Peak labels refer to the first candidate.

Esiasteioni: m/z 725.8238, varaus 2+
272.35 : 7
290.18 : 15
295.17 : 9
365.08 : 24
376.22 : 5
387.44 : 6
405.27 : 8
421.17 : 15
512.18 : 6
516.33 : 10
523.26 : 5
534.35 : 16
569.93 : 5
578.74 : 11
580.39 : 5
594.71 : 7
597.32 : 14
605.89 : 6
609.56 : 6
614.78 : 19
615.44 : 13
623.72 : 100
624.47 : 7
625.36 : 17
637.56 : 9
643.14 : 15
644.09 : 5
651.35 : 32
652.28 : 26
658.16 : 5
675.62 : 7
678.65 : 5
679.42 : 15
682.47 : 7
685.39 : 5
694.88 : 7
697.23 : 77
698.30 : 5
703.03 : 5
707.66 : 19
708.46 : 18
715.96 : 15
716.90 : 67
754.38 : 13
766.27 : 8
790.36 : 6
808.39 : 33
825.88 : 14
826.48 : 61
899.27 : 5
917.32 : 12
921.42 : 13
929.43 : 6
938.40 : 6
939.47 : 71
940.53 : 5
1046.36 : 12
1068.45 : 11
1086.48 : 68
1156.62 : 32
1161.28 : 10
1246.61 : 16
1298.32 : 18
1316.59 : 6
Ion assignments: 290.18: y2, 365.08: b3, 405.27: y3, 512.18: b4, 516.33: y4-H2O, 534.35: y4, 597.32: a5, 614.78: y9-H2O^2+, 623.72: y9^2+, 625.36: b5, 697.23: y5, 698.30: y5 isotope, 716.90: precursor-H2O^2+, 754.38: b6, 826.48: y6, 899.27: b7-H2O, 917.32: b7, 921.42: y7-H2O, 939.47: y7, 940.53: y7 isotope, 1046.36: b8, 1068.45: y8-H2O, 1086.48: y8, 1161.28: b9, 1246.61: y9, 1298.32: b10
Putative peptide: GFC(cam)FLEYEDHK(+6)
Posterior probability: 99%
PTMs: carbamidomethylation on C3 and a heavy SILAC label on K11
Molecular formula: C60[13C]6H89N15O20S
Precursor error: +0.0 ppm

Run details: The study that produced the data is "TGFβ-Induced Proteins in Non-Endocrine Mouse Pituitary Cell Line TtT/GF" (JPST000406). Organism of origin: Mus musculus. Conditions of this sample: strain: TtT/GF; material: cultured cells; silac mix: vehicle (light) and SB431542 TGFβ receptor I inhibitor (heavy); fraction: fraction 5. Proteins were proteolysed with trypsin. Measured on LTQ Orbitrap. Low-resolution MS/MS; allow 0.5 m/z on fragment masses.